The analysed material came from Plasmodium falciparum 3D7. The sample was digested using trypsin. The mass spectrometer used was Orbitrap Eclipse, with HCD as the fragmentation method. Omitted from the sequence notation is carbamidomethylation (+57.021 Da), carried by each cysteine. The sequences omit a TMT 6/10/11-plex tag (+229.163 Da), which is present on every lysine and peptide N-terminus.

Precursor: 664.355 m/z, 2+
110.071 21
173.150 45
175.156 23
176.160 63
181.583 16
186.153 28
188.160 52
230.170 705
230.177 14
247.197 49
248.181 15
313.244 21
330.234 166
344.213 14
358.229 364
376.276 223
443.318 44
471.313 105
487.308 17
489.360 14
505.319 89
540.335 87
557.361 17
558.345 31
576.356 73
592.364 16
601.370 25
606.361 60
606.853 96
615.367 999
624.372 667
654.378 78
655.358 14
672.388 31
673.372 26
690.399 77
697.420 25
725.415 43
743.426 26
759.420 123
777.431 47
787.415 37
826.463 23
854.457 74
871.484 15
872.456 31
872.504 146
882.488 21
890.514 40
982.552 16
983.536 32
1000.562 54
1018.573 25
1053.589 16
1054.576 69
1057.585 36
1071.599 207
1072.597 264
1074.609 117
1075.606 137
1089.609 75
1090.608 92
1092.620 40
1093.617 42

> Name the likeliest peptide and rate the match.
QLS[Phospho]NAEK - 0.99

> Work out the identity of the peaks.
615.367,precursor-H3PO4(2+)
230.170,whole tag
358.229,b1
376.276,y1
330.234,a1
872.504,y6-H3PO4
759.420,y5-H3PO4
471.313,b2
505.319,y2
540.335,b3-H3PO4
654.378,b4-H3PO4
690.399,y4
854.457,b6-H3PO4
576.356,y3
443.318,a2
725.415,b5-H3PO4
672.388,y4-H2O
558.345,y3-H2O
673.372,y4-NH3
487.308,y2-H2O

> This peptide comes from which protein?
Hsp70-Hsp90 organising protein (HOP, Q8ILC1), residues 90 to 96.

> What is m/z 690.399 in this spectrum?
m/z 690.399: y4, the last 4 residues (NAEK), charge 1+.